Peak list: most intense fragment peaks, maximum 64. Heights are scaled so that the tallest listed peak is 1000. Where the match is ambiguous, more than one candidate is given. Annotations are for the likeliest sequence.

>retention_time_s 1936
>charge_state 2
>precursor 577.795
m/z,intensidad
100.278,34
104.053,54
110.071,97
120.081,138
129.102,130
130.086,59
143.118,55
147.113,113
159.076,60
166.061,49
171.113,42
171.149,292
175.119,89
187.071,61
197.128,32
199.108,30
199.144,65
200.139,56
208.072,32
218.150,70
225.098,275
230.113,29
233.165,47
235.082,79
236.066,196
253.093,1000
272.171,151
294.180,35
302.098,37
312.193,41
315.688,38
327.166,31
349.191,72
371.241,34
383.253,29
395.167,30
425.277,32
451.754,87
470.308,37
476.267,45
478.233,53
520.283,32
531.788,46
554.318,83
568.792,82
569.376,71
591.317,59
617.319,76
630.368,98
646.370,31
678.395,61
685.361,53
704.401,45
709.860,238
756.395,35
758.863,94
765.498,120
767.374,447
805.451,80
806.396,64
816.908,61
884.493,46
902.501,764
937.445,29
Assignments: y1 (147.113) | y2 (218.150) | y3 (349.191) | y4 (478.233) | y5 (591.317) | y6 (704.401) | y7 (805.451) | y8 (902.501) | y8²⁺ (451.754) | y9²⁺ (520.283) | b2 (253.093) | b8 (937.445) | y1-H2O (129.102) | y1-NH3 (130.086) | y2-H2O (200.139) | y8-H2O (884.493) | b2-H2O (235.082) | a2 (225.098) | precursor-H2O²⁺ (568.792) | internal-PT-CO (171.113) | internal-PT (199.108) | internal-PTI-H2O (294.180) | internal-PTI (312.193) | internal-PTIL (425.277) | internal-PTILE (554.318) | internal-PTILEM (685.361) | immonium M (104.053) | immonium H (110.071)
Best hit: DHPTILEMAK
Assignment confidence: 0.99
PTMs: none; Share of listed intensity explained: 54%; Bonds covered: 9 of 9; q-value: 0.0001; Observed mass: 1153.575 Da

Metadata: Protein cleavage by trypsin. Mass spectrometer: Orbitrap Exploris 480. Fragmentation method: HCD.